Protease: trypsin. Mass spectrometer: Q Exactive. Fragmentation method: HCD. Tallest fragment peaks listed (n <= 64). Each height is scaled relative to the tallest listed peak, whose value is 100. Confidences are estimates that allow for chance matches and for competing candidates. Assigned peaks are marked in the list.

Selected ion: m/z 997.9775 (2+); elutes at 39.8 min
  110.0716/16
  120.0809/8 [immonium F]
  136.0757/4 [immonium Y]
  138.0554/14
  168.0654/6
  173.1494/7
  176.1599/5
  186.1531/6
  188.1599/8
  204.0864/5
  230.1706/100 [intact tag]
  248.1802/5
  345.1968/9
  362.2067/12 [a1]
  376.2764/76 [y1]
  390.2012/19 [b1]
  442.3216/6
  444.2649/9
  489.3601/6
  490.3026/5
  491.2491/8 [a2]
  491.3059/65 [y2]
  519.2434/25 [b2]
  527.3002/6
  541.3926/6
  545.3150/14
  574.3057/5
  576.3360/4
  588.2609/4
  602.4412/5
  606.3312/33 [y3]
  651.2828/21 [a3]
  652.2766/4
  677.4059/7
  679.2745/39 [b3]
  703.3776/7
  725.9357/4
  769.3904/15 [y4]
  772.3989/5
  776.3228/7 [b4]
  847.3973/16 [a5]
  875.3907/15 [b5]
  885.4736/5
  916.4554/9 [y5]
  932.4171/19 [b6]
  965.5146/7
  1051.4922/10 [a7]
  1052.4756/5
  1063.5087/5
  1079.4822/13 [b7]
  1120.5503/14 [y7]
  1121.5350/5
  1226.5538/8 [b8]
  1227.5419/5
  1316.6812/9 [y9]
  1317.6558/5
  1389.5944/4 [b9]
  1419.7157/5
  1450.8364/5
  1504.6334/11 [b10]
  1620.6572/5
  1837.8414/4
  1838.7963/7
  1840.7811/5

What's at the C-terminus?
That is lysine (K).

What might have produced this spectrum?
[TMT6plex]-C[Carbamidomethyl]EC[Carbamidomethyl]PVGFFYN[Deamidated]DK[TMT6plex]
P(correct): 99%

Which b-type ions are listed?
b1, b2, b3, b4, b5, b6, b7, b8, b9 and b10.